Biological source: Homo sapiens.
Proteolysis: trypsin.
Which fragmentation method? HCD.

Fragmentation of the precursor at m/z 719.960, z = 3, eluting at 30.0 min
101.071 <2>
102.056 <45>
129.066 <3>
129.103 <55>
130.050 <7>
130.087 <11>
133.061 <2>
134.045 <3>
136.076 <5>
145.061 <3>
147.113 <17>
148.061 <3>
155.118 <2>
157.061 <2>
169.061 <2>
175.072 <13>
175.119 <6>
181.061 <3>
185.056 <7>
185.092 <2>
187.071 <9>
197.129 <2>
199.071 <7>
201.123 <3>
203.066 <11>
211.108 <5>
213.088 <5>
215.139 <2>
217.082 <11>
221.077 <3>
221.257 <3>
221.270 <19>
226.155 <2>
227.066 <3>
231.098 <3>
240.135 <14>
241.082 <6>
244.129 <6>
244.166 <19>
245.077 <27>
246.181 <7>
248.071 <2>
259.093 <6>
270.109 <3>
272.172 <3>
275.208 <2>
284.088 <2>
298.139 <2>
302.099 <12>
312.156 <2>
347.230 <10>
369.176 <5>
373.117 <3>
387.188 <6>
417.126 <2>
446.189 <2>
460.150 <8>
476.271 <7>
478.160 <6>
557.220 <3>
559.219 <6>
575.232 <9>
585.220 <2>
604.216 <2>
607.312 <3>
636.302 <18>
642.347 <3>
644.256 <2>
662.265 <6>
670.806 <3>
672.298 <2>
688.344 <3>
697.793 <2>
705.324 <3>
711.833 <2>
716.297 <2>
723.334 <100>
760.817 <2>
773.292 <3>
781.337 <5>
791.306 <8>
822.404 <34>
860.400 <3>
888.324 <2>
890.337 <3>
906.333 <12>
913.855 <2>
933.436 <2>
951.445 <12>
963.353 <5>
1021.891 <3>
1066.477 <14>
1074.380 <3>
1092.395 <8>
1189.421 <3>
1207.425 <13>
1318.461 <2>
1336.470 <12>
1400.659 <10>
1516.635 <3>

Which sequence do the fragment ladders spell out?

The precursor at m/z 719.960, charge 3+, has a neutral mass of 2156.858 Da.

The y-ion series, read from the C-terminus, with a start of 19.018 (water plus a proton):
y1 147.113: +128.095 = K
y2 246.181: +99.068 = V
y3 347.230: +101.049 = T
y4 476.271: +129.041 = E
y5 636.302: +160.031 = C(+57.02)
y6 723.334: +87.032 = S
y7 822.404: +99.070 = V
y8 951.445: +129.041 = E
y9 1066.477: +115.032 = D
End of the y ladder to MH+: 1091.39 = an open gap

b series, read from the N-terminus, starting from a proton (1.007):
b2 203.066: +202.059 = a gap that fits A + M, or D + S (order open)
b4 446.189: +243.123 = a gap that fits D + K, or R + S (order open)
b5 575.232: +129.043 = E
b6 662.265: +87.033 = S
b7 791.306: +129.041 = E
b8 906.333: +115.027 = D
b9 963.353: +57.020 = G
b10 1092.395: +129.042 = E
b11 1207.425: +115.030 = D
b12 1336.470: +129.045 = E

Partial sequence: <gap 202.059><gap 243.123>ESEDGEDEVSC[+57.0215]ETVK.

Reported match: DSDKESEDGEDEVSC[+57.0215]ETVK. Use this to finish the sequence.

- DS: calculated 202.059, observed 202.059
- DK: calculated 243.122, observed 243.123
Whole peptide: calculated 2156.854 Da, measured 2156.858.

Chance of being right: 99%
Explained peaks: 147.113 y1 | 246.181 y2 | 347.230 y3 | 476.271 y4 | 636.302 y5 | 723.334 y6 | 822.404 y7 | 951.445 y8 | 1066.477 y9 | 203.066 b2 | 446.189 b4 | 575.232 b5 | 662.265 b6 | 791.306 b7 | 906.333 b8 | 963.353 b9 | 1092.395 b10 | 1207.425 b11 | 604.216 b11(2+) | 1336.470 b12 | 129.103 y1-18 | 130.087 y1-17 | 705.324 y6-18 | 933.436 y8-18 | 185.056 b2-18 | 557.220 b5-18 | 644.256 b6-18 | 773.292 b7-18 | 888.324 b8-18 | 1074.380 b10-18 | 1189.421 b11-18 | 1318.461 b12-18 | 175.072 a2 | 169.061 GE-18 internal | 187.071 GE internal | 199.071 ES-18 internal | 201.123 TV internal | 213.088 ET-18 internal | 217.082 ES internal | 227.066 ED-18 internal | 231.098 ET internal | 244.129 DK internal | 245.077 ED internal | 248.071 SC[+57.0215] internal | 284.088 EDG-18 internal | 302.099 EDG internal | 417.126 DGED internal | 478.160 SC[+57.0215]ET internal | 102.056 E immonium